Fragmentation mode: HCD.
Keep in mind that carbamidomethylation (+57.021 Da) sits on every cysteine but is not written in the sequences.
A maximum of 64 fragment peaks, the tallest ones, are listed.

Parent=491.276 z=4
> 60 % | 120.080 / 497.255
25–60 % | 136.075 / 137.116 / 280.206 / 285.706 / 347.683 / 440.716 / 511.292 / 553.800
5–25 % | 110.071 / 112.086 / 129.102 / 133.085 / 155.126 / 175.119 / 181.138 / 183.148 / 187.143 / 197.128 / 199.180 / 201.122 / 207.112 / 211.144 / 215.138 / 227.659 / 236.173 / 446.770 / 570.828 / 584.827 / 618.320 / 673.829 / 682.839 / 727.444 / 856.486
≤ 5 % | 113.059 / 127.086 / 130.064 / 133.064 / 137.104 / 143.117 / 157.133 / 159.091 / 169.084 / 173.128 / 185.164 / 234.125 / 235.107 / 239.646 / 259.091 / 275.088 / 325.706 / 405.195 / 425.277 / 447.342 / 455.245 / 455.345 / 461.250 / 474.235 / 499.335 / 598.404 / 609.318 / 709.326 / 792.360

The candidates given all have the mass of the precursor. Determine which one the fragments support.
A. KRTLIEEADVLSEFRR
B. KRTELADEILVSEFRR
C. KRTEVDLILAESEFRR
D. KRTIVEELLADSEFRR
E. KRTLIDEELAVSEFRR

Choice D (KRTIVEELLADSEFRR). Matched b and y ions by option: 4 for A, 3 for B, 3 for C, 13 for D and 8 for E.

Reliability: 99%
Peaks accounted for:
m/z 112.086: imm R-NH3
m/z 120.080: imm F
m/z 175.119: y1
m/z 187.143: TI-CO internal
m/z 197.128: TI-H2O internal
m/z 215.138: TI internal
m/z 239.646: y3 2+
m/z 259.091: EE internal
m/z 347.683: y5 2+
m/z 405.195: y6 2+
m/z 440.716: y7 2+
m/z 497.255: y8 2+
m/z 499.335: b4
m/z 553.800: y9 2+
m/z 598.404: b5
m/z 609.318: y10-H2O 2+
m/z 618.320: y10 2+
m/z 673.829: y11-H2O 2+
m/z 682.839: y11 2+
m/z 727.444: b6
m/z 792.360: y6-NH3
m/z 856.486: b7